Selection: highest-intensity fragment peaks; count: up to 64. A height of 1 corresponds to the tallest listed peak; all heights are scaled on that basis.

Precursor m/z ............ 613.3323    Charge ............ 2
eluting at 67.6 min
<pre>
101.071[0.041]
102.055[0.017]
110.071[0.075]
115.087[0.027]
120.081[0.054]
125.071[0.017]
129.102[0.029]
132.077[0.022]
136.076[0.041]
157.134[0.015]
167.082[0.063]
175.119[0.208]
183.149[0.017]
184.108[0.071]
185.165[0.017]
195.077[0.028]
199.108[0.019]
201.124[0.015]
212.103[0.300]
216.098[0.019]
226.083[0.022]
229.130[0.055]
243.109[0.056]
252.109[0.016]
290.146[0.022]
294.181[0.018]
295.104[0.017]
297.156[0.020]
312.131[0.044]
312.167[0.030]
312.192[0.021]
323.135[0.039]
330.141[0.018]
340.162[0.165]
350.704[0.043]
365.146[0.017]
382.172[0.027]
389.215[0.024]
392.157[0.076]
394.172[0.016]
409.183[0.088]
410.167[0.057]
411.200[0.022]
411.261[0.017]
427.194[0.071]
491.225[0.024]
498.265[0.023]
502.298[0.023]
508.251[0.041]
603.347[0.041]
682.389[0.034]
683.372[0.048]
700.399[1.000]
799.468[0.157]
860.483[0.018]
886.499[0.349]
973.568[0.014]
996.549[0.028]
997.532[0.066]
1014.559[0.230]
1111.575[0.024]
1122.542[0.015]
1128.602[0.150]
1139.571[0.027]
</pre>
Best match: PNQSVPTLVDR
Confidence: 99%
Precursor mass error: +3.1 ppm; Backbone bonds with an ion: 10 of 10; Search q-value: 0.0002; Precursor neutral mass: 1224.650 Da; Peptide ends: one end was not made by the enzyme; Stretches of unproven order: none
Explained peaks: imm Q = 101.071; y1 = 175.119; a2 = 184.108; b2-NH3 = 195.077; internal-PT = 199.108; b2 = 212.103; internal-QS = 216.098; internal-NQ = 243.109; y2 = 290.146; internal-PTL-H2O = 294.181; internal-NQS-H2O = 312.131; a3 = 312.167; internal-PTL = 312.192; b3-NH3 = 323.135; internal-NQS = 330.141; b3 = 340.162; y6 2+ = 350.704; y3 = 389.215; b4-H2O = 409.183; b4-NH3 = 410.167; internal-VPTL = 411.261; b4 = 427.194; y4 = 502.298; b5-H2O = 508.251; y5 = 603.347; y6-H2O = 682.389; y6-NH3 = 683.372; y6 = 700.399; y7 = 799.468; y8 = 886.499; y9-H2O = 996.549; y9-NH3 = 997.532; y9 = 1014.559; y10-NH3 = 1111.575; y10 = 1128.602

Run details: The protease used was trypsin. Fragmentation was carried out by HCD.